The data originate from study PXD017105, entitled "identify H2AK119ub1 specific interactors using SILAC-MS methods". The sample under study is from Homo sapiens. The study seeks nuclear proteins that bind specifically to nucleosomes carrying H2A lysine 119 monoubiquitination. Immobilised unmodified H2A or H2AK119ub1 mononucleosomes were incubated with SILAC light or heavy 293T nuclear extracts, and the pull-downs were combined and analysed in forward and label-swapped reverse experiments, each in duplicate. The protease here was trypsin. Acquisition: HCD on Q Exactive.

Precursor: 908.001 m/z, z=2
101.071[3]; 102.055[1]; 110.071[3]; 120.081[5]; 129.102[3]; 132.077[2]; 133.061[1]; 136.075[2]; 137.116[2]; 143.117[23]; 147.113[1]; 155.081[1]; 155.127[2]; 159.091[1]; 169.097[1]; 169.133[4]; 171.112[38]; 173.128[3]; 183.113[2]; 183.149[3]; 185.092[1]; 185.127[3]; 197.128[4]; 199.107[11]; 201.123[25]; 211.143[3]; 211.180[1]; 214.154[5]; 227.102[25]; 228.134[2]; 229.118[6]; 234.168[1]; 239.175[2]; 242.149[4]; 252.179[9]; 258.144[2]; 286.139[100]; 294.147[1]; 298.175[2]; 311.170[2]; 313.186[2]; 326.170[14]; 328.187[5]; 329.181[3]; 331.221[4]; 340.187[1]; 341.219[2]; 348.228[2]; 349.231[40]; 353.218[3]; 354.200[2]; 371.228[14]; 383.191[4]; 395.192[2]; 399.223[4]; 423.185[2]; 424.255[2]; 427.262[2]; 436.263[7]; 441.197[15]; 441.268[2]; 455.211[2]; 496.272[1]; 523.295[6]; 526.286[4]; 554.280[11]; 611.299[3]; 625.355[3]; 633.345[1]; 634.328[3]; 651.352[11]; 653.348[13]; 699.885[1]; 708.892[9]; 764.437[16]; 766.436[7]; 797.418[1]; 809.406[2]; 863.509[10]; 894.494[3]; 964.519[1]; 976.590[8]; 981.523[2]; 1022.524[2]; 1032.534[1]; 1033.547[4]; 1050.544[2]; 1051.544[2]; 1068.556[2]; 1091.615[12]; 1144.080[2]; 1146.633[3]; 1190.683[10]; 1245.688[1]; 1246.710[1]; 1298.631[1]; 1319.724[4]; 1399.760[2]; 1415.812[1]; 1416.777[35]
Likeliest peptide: GLDIPEVDLVIQSSPPK[Label:13C(6)15N(2)]
ID confidence: 0.99
Modified residues: a heavy SILAC label on K17
Chemical formula: C75[13C]6H135N17[15N]2O27
Calculated monoisotopic mass: 1813.9917 Da
Backbone bonds with an ion: 15 of 16
Taxon: Homo sapiens
Stretches of unproven order: G1-L2
Identified fragments: immonium Q at 101.071; immonium E at 102.055; y1-H2O at 137.116; a2 at 143.117; y1 at 155.127; b2 at 171.112; int. IP-CO at 183.149; int. SP at 185.092; int. PE-CO at 199.107; int. LD-CO at 201.123; int. IP at 211.143; int. IQ-CO at 214.154; int. PE at 227.102; int. LD at 229.118; y2-H2O at 234.168; int. IQ at 242.149; y2 at 252.179; a3 at 258.144; b3 at 286.139; int. IQS-H2O at 311.170; int. DIP at 326.170; int. VDL at 328.187; int. IQS at 329.181; y3-H2O at 331.221; int. IPE at 340.187; int. VIQ at 341.219; y3 at 349.231; a4 at 371.228; b4 at 399.223; y4 at 436.263; int. PEVD at 441.197; int. DLVI at 441.268; int. DIPE at 455.211; b5 at 496.272; y5 at 523.295; int. PEVDL at 554.280; y6-H2O at 633.345; y6-NH3 at 634.328; y6 at 651.352; int. PEVDLV at 653.348; y13-H2O^2 at 699.885; y13^2 at 708.892; y7 at 764.437; y8 at 863.509; y9 at 976.590; b10-H2O at 1033.547; y10 at 1091.615; b11-H2O at 1146.633; y11 at 1190.683; y12 at 1319.724; y13-NH3 at 1399.760; y13 at 1416.777